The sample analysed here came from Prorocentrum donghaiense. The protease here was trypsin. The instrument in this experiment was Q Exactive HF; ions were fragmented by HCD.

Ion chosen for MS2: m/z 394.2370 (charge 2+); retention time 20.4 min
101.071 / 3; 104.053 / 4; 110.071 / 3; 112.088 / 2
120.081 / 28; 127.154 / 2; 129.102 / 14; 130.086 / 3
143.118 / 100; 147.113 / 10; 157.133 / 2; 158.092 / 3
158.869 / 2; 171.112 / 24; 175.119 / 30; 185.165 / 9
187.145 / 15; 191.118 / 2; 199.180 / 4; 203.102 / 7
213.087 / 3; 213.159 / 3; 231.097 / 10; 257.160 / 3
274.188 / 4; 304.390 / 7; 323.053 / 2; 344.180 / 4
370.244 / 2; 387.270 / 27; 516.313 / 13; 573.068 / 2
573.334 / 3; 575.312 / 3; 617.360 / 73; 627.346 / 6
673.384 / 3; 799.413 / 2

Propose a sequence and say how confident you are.
AVTELVR (0.95)

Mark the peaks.
143.118 a2; 617.360 y5; 175.119 y1; 387.270 y3; 171.112 b2; 516.313 y4; 231.097 int. TE; 185.165 int. LV-CO; 203.102 int. TE-CO; 344.180 int. TEL; 274.188 y2; 213.159 int. LV; 257.160 y2-NH3; 158.092 y1-NH3; 213.087 int. TE-H2O; 370.244 y3-NH3; 112.088 immonium R-NH3

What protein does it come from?
ABC1 atypical kinase-like domain-containing protein (PCOR1329_LOCUS18099, A0ABN9R6Q2, Prorocentrum cordatum), residues 61 to 67.

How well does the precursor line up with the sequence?
Since the calculated m/z is 394.2373, the error works out to -0.6 ppm.

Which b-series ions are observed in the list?
b2.